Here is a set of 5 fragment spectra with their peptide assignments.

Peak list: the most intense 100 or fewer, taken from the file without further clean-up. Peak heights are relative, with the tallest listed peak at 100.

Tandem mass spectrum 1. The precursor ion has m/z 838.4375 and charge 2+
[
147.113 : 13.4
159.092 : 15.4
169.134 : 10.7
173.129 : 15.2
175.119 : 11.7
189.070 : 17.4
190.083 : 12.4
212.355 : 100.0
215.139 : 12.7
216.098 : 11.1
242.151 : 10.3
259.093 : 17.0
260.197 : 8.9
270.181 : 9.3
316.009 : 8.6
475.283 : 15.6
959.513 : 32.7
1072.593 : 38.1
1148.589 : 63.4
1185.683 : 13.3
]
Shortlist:
  MGAGSSIIENLQSQLK | 90%
Elemental formula: C70H122N20O25S
Matched intensity: 34%
Protein: TATA element modulatory factor (TMF1, P82094)
Residues: 979-994
Fragment annotation: {"147.113": "y1", "189.070": "b2", "216.098": "AGS internal", "260.197": "y2", "475.283": "y4", "959.513": "y8", "1072.593": "y9", "1185.683": "y10"}

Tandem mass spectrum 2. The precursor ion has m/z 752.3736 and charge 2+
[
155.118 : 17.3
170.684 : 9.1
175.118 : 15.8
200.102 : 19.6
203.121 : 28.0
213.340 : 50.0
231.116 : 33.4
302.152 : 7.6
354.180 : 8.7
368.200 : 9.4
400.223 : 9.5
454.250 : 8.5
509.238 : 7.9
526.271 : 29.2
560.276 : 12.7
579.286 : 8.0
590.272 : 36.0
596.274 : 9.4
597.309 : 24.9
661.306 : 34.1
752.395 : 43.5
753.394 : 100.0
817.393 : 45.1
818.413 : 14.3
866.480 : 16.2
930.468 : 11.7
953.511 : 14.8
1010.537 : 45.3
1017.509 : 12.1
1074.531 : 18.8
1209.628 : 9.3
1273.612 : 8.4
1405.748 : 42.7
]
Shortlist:
  VMAQGSIGVAPGM[+15.9949]NR | 95%
Elemental formula: C61H106N20O20S2
Matched intensity: 67%
Protein: Histone-lysine N-methyltransferase 2D (KMT2D, O14686)
Residues: 3438-3452
Fragment annotation: {"175.118": "y1", "200.102": "AQ internal", "203.121": "a2", "231.116": "b2", "302.152": "b3", "526.271": "y5-CH4SO", "590.272": "y5", "597.309": "y6-CH4SO", "661.306": "y6", "753.394": "y8-CH4SO", "817.393": "y8", "866.480": "y9-CH4SO", "930.468": "y9", "953.511": "y10-CH4SO", "1010.537": "y11-CH4SO", "1017.509": "y10", "1074.531": "y11", "1209.628": "y13-CH4SO", "1273.612": "y13"}

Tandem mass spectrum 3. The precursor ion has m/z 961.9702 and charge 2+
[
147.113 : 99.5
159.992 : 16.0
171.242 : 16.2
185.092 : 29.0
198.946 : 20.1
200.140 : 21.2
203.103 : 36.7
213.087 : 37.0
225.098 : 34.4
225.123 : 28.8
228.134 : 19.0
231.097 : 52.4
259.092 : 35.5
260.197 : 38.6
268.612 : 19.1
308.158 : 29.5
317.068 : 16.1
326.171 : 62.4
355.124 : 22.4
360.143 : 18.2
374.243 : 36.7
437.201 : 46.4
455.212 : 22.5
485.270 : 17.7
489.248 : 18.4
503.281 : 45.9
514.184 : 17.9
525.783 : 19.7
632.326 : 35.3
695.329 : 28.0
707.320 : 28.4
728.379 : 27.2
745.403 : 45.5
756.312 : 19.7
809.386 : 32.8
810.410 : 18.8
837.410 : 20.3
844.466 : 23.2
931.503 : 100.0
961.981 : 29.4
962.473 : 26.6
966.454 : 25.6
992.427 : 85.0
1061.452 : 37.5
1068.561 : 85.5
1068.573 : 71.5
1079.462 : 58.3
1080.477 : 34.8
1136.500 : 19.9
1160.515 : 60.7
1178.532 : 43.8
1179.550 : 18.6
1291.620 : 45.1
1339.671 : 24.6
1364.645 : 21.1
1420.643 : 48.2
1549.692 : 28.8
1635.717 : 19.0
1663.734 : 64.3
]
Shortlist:
  [-17.0265]-QLTEEDGVHSVIEENIK | 99%
Elemental formula: C82H131N21O32
Matched intensity: 71%
Protein: Acetyl-CoA carboxylase 1 (ACACA, Q13085)
Residues: 2277-2293
Fragment annotation: {"147.113": "y1", "200.140": "NI-CO internal", "203.103": "TE-CO internal", "213.087": "TE-H2O internal", "225.098": "HS internal", "225.123": "b2", "228.134": "NI internal", "231.097": "TE internal", "259.092": "EE internal", "260.197": "y2", "308.158": "b3-H2O", "326.171": "b3", "374.243": "y3", "437.201": "b4-H2O", "455.212": "b4", "485.270": "y4-H2O", "503.281": "y4", "525.783": "y9-H2O²⁺", "632.326": "y5", "728.379": "y6-NH3", "745.403": "y6", "756.312": "b7", "844.466": "y7", "931.503": "y8", "992.427": "b9", "1061.452": "b10-H2O", "1068.573": "y9", "1079.462": "b10", "1160.515": "b11-H2O", "1178.532": "b11", "1291.620": "b12", "1339.671": "y12", "1420.643": "b13", "1549.692": "b14", "1663.734": "b15"}

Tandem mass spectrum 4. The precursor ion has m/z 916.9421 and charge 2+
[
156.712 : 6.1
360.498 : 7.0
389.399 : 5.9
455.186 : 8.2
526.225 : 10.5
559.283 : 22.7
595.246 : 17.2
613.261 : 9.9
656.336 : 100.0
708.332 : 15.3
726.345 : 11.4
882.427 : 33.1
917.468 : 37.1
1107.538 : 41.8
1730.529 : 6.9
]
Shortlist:
  ETSHASLPQPEPPGGGGSK | 90%
Elemental formula: C77H121N23O29
Matched intensity: 81%
Protein: Transcription factor 20 (TCF20, Q9UGU0)
Residues: 646-664
Fragment annotation: {"455.186": "b4", "526.225": "b5", "559.283": "y7", "595.246": "b6-H2O", "613.261": "b6", "656.336": "y8", "708.332": "b7-H2O", "726.345": "b7", "882.427": "y10", "1107.538": "y12"}

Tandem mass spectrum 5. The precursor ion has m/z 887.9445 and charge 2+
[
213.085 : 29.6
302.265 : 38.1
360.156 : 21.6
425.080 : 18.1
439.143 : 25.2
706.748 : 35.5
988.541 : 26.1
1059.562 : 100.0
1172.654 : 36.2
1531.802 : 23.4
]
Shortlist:
  QDPDFIAELEELISR | 90%
Elemental formula: C78H123N19O28
Matched intensity: 74%
Protein: Histone-lysine N-methyltransferase ASH1L (ASH1L, Q9NR48)
Residues: 1283-1297
Fragment annotation: {"213.085": "DP internal", "360.156": "PDF internal", "439.143": "b4-NH3", "988.541": "y8", "1059.562": "y9", "1172.654": "y10", "1531.802": "y13"}

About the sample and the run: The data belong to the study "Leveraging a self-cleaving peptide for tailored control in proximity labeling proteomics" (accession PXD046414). Sample origin: Homo sapiens. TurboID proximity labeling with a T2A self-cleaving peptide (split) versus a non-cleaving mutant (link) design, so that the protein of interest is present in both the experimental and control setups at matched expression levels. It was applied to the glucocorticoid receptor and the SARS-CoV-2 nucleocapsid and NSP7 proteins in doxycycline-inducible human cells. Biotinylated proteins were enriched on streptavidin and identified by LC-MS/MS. Enzyme: trypsin. Measured on Q Exactive HF. Where isotope peaks gave a fragment's charge, it was converted to its singly charged m/z.